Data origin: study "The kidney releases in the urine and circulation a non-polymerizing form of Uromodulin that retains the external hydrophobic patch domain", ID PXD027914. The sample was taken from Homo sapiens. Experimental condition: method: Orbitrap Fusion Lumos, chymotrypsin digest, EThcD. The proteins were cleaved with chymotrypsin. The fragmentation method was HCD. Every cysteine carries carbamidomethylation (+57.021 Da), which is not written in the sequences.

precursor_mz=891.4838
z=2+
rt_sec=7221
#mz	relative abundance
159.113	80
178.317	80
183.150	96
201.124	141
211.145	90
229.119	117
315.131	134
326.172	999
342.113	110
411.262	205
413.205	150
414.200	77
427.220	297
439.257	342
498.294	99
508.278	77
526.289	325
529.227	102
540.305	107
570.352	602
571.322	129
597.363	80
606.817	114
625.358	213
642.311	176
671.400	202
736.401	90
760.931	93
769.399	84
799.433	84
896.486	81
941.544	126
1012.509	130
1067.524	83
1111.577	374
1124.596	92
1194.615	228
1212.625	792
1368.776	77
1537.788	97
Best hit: AGGEVDLKNQVTPLDIL 99%
Molecular formula: C78H132N20O27; Bond coverage: 8 of 16; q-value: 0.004; Protein match: Pro-epidermal growth factor (EGF, P01133); Location: 790-806
Explained peaks: 183.150 [PL-CO internal], 201.124 [VT internal], 211.145 [PL internal], 229.119 [EV internal], 315.131 [b4], 326.172 [PLD internal], 411.262 [VTPL internal], 414.200 [b5], 427.220 [TPLD internal], 439.257 [PLDI internal], 529.227 [b6], 570.352 [y5], 606.817 [b12(2+)], 642.311 [b7], 671.400 [y6], 769.399 [b15(2+)], 1012.509 [b10], 1111.577 [b11], 1194.615 [b12-H2O], 1212.625 [b12], 1368.776 [y12], 1537.788 [b15]